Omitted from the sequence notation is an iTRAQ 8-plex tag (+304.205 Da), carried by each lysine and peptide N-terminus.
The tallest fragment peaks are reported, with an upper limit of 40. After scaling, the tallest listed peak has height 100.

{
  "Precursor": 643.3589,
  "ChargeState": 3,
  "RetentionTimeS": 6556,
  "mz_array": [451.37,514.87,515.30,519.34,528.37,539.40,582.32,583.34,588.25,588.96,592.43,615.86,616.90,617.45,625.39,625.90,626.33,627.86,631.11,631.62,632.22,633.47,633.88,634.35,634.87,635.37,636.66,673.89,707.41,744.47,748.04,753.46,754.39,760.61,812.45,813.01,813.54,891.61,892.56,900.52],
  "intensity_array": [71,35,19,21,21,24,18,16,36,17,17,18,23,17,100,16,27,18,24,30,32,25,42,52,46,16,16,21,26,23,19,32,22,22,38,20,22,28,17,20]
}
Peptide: LTGAIMHFGNMK
How sure: firm
Share of listed intensity explained: 31% | Bond coverage: 7 of 11 | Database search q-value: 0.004 | Protein: Myosin-7 (Myh7, P02564) | Protein positions: 352-363 | Protein's organism: Rattus norvegicus | Residues the ladder does not order: L1-I5
Peak labels:
  451.37 y1
  582.32 y2
  753.46 y4
  900.52 y5
  760.61 b5
  891.61 b6
  514.87 b7++
  588.25 b8++
  616.90 b9++
  673.89 b10++
  519.34 b2 or y6++
  892.56 b6 isotope

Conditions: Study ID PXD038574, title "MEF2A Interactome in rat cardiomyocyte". Species sampled: Rattus norvegicus. Conditions of this sample: strain: Sprague Dawley; material: primary neonatal cardiomyocytes; treatment: anti-Flag immunoprecipitation; medium: DMEM/F12 with 10% fetal bovine serum; mixed conditions: 3 Flag-MEF2A transfected and 3 non-transfected control IPs. Enzymatic digestion was performed using trypsin. Instrument and fragmentation method: Orbitrap Fusion, CID. Low-resolution MS/MS; allow 0.5 m/z on fragment masses.